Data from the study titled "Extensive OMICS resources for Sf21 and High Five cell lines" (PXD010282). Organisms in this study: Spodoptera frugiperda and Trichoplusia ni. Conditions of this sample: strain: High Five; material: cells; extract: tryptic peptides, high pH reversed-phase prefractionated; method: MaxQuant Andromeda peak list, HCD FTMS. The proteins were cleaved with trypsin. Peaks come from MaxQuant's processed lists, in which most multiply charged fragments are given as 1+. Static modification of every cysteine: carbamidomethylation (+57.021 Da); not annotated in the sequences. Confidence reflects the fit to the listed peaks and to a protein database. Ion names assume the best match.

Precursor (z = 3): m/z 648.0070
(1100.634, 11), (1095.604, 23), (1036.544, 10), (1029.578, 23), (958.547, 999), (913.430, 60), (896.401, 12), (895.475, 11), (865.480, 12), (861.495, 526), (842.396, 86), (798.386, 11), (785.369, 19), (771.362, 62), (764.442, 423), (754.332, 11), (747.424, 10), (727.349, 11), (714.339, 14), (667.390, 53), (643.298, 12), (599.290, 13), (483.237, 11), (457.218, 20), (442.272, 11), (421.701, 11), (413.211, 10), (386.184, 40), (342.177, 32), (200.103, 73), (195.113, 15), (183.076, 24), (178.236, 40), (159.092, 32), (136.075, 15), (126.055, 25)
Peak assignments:
* 442.272 = y4
* 667.390 = y6 +PQ
* 764.442 = y7 +P
* 861.495 = y8 +P
* 958.547 = y9 +P
* 1029.578 = y10 +A
* 1100.634 = y11 +A
* 200.103 = b2 +AQ
* 386.184 = b3 +W
* 643.298 = b5 +WA
* 771.362 = b7 +GA
* 842.396 = b8 +A
* 913.430 = b9 +A
* 747.424 = y7-17
* 183.076 = b2-17
* 754.332 = b7-17
* 896.401 = b9-17
* 195.113 = int. PP
* 159.092 = immonium W
Likeliest peptide: AQWWAGAAAAPPPPQLGPR
Probability: 0.99
Chemical formula: C91H132N26O22; Mass error: -0.9 ppm; Matched intensity: 90%; Backbone bonds with an ion: 11 of 18; Order not fixed by the main ion series: A1-Q2, W4-A5, G6-A7, P14-Q15, L16-R19